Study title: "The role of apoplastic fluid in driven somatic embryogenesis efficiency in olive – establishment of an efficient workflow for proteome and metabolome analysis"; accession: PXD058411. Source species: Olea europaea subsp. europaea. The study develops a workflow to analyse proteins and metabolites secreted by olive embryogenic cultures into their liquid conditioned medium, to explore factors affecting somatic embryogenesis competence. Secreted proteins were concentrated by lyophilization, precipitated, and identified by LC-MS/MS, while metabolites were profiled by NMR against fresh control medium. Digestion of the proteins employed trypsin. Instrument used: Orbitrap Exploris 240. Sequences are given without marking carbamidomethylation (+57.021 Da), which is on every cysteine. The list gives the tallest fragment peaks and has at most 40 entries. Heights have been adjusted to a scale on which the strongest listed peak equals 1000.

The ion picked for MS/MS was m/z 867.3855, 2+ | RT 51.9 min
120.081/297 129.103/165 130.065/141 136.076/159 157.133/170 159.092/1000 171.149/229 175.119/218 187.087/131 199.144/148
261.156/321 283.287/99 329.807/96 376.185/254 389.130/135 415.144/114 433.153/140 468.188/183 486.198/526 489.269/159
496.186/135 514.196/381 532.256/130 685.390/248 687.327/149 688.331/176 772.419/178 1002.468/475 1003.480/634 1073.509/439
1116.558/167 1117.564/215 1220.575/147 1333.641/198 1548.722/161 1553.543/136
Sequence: (pyro)-QDTWFADDSPVIDNK (confidence 99%)
Chemical formula: C77H108N18O28
Calculated monoisotopic mass: 1732.7580 Da
Precursor mass error: -0.9 ppm
Share of listed intensity explained: 57%
Backbone bonds with an ion: 8 of 14
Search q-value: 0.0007
Protein match: Pectin acetylesterase (OLEA9_A082062, A0A8S0SN86)
Residues: 372-386
Organism: Olea europaea
Neutral mass: 1732.756 Da
Residues whose order the peaks leave open: Q1-W4, P10-V11, N14-K15
Fragment assignments: imm. W 159.092; a4+ 486.198; y9+ 1002.468; y10+ 1073.509; b4+ 514.196; y2+ 261.156; imm. F 120.081; y3+ 376.185; y6+ 685.390; y7+ 772.419; y1-H2O+ 129.103; y4+ 489.269; y11+ 1220.575; ADDS internal 389.130; b4-H2O+ 496.186; DDSP internal 415.144